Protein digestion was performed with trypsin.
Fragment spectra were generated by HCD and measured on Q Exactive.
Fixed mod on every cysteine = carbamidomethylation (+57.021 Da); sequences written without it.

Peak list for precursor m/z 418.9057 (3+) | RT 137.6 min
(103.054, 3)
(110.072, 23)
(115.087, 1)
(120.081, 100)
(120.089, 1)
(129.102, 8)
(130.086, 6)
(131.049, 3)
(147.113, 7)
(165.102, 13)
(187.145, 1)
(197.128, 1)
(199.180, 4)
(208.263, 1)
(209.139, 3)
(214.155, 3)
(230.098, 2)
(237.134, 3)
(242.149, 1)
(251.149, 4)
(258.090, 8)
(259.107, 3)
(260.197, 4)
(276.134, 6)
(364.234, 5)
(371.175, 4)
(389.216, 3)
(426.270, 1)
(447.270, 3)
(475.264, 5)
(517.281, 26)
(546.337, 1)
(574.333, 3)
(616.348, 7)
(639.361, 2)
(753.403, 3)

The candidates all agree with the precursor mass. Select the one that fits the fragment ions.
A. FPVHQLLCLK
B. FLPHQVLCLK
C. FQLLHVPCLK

C - FQLLHVPCLK.

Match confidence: high, 99%
What each peak is:
- 110.072: imm. H
- 120.081: imm. F
- 129.102: y1-H2O
- 130.086: y1-NH3
- 147.113: y1
- 197.128: VP internal
- 209.139: HV-CO internal
- 214.155: QL-CO internal
- 230.098: PC-CO internal
- 237.134: HV internal
- 242.149: QL internal
- 251.149: LH internal
- 258.090: PC internal
- 259.107: b2-NH3
- 260.197: y2
- 276.134: b2
- 364.234: LLH internal
- 371.175: PCL internal
- 389.216: b3
- 447.270: LHVP internal
- 517.281: y4
- 616.348: y5
- 639.361: b5
- 753.403: y6